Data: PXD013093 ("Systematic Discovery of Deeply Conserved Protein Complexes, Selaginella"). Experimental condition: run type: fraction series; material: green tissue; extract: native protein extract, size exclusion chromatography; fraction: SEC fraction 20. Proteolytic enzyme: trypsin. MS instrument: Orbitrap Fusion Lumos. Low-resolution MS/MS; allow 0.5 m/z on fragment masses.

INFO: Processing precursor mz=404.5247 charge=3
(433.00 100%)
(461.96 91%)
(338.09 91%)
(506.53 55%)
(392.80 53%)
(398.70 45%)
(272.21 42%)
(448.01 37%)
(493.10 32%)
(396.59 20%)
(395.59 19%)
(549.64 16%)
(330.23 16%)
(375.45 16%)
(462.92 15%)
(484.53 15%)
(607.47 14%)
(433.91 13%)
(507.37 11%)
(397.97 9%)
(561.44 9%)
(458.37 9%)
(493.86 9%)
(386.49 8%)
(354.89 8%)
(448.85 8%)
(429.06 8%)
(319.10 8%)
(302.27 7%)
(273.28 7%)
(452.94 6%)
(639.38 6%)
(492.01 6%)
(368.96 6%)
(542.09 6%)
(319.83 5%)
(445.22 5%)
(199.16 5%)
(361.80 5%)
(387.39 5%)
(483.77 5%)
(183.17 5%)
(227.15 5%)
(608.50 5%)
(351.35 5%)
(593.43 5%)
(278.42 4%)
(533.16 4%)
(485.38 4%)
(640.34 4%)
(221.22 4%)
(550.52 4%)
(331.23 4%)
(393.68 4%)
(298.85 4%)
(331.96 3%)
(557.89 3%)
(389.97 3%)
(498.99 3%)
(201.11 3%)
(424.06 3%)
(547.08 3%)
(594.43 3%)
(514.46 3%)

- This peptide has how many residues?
  Length: 10 residues.

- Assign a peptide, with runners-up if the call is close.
  EAFDHGPWPR (0.99)

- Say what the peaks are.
  y2 (272.21), y3 (458.37), y6^2 (375.45), y7^2 (433.00), y8^2 (506.53), y8^3 (338.09), b2 (201.11), b3-18 (330.23), b8-18^2 (461.96), prec-18^3 (398.70)

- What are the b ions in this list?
  b2.

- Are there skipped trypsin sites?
  No missed sites.

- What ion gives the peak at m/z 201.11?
  m/z: 201.11 | Ion: b2 | Description: the first 2 residues (EA), charge 1+

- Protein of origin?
  Aldehyde dehydrogenase domain-containing protein (SELMODRAFT_233053, D8S3N4), residues 60 to 69; it is shared, with other genes numbering 4.